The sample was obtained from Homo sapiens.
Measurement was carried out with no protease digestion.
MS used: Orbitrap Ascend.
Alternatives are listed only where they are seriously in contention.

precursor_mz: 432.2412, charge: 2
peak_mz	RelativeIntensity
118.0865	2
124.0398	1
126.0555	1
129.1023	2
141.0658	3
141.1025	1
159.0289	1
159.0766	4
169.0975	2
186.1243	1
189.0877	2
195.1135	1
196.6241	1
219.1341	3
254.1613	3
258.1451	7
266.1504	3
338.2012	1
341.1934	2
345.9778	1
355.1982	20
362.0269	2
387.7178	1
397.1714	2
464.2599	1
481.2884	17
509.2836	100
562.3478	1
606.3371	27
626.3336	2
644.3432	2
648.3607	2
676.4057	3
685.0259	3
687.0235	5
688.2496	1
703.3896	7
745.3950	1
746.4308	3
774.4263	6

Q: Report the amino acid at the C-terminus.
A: That is alanine (A).

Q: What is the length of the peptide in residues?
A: It has 9 residues.

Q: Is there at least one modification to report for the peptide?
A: Modifications to report: none.

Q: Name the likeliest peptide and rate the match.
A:
1. RPSPAPPAA, probability 99%

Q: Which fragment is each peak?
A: 509.2836 (b5) | 606.3371 (b6) | 355.1982 (y4) | 481.2884 (a5) | 703.3896 (b7) | 258.1451 (y3) | 774.4263 (b8) | 254.1613 (b2) | 746.4308 (a8) | 266.1504 (int PAP) | 341.1934 (b3) | 169.0975 (int PA) | 195.1135 (int PP) | 141.1025 (int PA-CO) | 387.7178 (b8++)

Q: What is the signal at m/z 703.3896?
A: m/z 703.3896 is due to b7, that is, the first 7 residues (RPSPAPP), charge 1+.

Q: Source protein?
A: SWI/SNF-related matrix-associated actin-dependent regulator of chromatin subfamily A member 2 (SMARCA2, P51531), residues 286 to 294.

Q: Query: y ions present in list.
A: y3 and y4.

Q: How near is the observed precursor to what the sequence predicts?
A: The theoretical value, m/z 432.2403, yields a relative error of +2.0 ppm.